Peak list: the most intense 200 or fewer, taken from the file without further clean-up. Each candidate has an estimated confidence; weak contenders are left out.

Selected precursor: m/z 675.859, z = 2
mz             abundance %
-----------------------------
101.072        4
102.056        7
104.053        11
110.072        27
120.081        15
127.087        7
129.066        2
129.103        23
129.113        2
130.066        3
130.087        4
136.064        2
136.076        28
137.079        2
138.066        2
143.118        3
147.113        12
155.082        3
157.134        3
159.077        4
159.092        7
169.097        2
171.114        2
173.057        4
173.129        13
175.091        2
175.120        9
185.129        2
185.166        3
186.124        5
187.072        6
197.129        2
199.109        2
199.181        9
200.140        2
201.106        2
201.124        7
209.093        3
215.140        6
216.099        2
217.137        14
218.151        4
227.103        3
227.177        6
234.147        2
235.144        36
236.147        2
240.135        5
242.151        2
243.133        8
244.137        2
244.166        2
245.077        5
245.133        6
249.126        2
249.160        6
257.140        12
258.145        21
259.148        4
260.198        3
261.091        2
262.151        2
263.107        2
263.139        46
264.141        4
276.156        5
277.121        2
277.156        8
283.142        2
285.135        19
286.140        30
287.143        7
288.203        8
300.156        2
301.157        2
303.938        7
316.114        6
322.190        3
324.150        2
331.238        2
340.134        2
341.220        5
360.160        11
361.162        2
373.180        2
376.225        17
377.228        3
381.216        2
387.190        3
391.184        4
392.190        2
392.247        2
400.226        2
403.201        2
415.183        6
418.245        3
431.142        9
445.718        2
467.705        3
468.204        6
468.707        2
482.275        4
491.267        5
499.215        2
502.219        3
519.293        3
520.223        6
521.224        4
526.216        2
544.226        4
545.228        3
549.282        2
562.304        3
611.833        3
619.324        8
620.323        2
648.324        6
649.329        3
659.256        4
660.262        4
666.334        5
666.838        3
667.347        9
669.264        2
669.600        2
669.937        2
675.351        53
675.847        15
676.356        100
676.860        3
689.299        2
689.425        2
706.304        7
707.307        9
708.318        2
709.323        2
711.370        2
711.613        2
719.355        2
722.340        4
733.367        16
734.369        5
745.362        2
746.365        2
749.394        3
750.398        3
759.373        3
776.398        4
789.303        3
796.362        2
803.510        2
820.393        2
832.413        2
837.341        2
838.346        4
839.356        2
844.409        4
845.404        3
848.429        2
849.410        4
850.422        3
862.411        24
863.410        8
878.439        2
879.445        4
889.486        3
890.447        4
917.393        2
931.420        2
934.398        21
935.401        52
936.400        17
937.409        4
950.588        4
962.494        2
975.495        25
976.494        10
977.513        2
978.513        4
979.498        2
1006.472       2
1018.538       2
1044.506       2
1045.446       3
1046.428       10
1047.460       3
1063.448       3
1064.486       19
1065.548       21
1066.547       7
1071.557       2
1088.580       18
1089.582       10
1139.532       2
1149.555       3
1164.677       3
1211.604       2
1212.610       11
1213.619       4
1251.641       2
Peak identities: [(147.113, "y1 +K"), (218.151, "y2 +A"), (331.238, "y3 +I"), (491.267, "y4 +C[Carbamidomethyl]"), (562.304, "y5 +A"), (619.324, "y6 +G"), (733.367, "y7 +N"), (862.411, "y8 +E"), (975.495, "y9 +L"), (1088.580, "y10 +L"), (1251.641, "y11 +Y"), (263.139, "b2 +VY"), (376.225, "b3 +L"), (129.103, "y1-H2O"), (130.087, "y1-NH3"), (200.140, "y2-H2O"), (201.124, "y2-NH3"), (1071.557, "y10-NH3"), (245.133, "b2-H2O"), (235.144, "a2"), (667.347, "parent-NH3++"), (102.056, "imm E"), (136.076, "imm Y"), (137.079, "imm Y M+1"), (236.147, "a2 M+1"), (264.141, "b2 M+1"), (377.228, "b3 M+1"), (620.323, "y6 M+1"), (734.369, "y7 M+1"), (863.410, "y8 M+1"), (976.494, "y9 M+1"), (1089.582, "y10 M+1")]
Possible peptides: {"VYLLENGAC[Carbamidomethyl]IAK": "99%"}
Modified residues: carbamidomethylation on C9
Elemental formula: C60H99N15O18S
Explained intensity: 26%
Backbone bonds with an ion: 11 of 11
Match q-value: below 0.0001
Protein's organism: Mus musculus
Residues whose order the peaks leave open: none
Likely interfering peptide: DGIEPMWEDEK/2 at m/z 674.79, with b2 173.057, y2 276.156, b3 286.140, y3 391.184, b4 415.183, y4 520.223, y5 706.304, y7 934.398, y8 1063.448

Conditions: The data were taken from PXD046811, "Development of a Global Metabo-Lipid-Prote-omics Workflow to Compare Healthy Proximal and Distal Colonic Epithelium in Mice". The biological material was derived from Mus musculus. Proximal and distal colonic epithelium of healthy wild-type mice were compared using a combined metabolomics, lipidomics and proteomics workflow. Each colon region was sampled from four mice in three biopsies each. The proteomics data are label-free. Sample details: genotype: wild type; health: healthy. Digestion was done with trypsin. Fragmentation was carried out by HCD, with Q Exactive HF-X as the instrument.